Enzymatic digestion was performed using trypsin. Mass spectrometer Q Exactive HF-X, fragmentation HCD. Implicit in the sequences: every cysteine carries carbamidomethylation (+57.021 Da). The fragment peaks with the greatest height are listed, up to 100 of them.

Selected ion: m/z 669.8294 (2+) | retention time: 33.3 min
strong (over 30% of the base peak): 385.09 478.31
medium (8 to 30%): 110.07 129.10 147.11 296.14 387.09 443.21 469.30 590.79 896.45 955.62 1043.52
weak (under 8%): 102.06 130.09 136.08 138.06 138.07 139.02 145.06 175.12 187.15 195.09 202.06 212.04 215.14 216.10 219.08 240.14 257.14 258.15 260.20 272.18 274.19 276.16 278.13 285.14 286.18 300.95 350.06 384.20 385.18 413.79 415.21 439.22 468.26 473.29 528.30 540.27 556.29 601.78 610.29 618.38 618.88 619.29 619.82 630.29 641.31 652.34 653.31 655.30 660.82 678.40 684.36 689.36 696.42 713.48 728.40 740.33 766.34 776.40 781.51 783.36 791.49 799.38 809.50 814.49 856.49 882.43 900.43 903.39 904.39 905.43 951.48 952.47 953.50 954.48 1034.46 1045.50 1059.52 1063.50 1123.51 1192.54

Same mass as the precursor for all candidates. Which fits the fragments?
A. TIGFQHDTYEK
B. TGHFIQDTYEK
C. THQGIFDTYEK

(B)

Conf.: very high, 99%
Matched peaks: 590.79 -> y9^2, 296.14 -> b3, 1043.52 -> y8, 110.07 -> H immonium, 147.11 -> y1, 896.45 -> y7, 129.10 -> y1-H2O, 443.21 -> b4, 540.27 -> y4, 130.09 -> y1-NH3, 783.36 -> y6, 136.08 -> Y immonium, 276.16 -> y2, 258.15 -> y2-H2O, 556.29 -> b5, 660.82 -> p-H2O^2, 415.21 -> a4, 439.22 -> y3, 799.38 -> b7, 278.13 -> b3-H2O, 655.30 -> y5, 684.36 -> b6, 900.43 -> b8, 766.34 -> y6-NH3, 1063.50 -> b9, 1192.54 -> b10, 882.43 -> b8-H2O, 528.30 -> a5, 102.06 -> E immonium
Probable second peptide in the scan: TIAM[Oxidation]ESTDGLQR (2+, m/z 669.33): 175.12 -> y1, 215.14 -> b2, 286.18 -> b3, 473.29 -> y4, 776.40 -> y7, 1123.51 -> y10